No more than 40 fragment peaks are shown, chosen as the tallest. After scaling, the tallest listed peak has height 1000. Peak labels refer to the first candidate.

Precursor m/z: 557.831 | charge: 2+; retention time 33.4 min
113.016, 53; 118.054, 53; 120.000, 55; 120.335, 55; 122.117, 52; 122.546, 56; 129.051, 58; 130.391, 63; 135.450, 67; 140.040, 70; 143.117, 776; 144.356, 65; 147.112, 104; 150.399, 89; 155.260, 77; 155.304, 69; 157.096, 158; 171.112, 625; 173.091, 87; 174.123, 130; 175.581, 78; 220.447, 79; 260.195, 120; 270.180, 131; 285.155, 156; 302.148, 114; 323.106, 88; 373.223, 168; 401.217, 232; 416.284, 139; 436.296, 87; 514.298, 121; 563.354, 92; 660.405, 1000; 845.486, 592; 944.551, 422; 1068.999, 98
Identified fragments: y1 147.112, y2 260.195, y4 416.284, y5 563.354, y6 660.405, y8 845.486, y9 944.551, b2 171.112, b3 270.180, a2 143.117, int. VG 157.096, int. VGQ 285.155, int. PFG 302.148, int. PFGV 401.217, int. PFGVL 514.298
Ranked matches: {"AVVGQPFGVLK": "99%"}
Modified residues: none; Molecular formula: C53H87N13O13; Theoretical neutral mass: 1113.6546 Da; Explained intensity: 74%; Cleavages seen: 7 of 10; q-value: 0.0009; Termini: one end was not made by the enzyme; Residues the ladder does not order: A1-V2, G4-Q5, G8-V9

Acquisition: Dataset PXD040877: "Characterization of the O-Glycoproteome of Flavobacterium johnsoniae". The biological source of the sample is Flavobacterium johnsoniae UW101. Conditions of this sample: strain: UW101; material: soluble fraction; extract: SDS-PAGE gel bands, trypsin digest. The enzyme used for digestion was trypsin. Instrument: Orbitrap Fusion Lumos.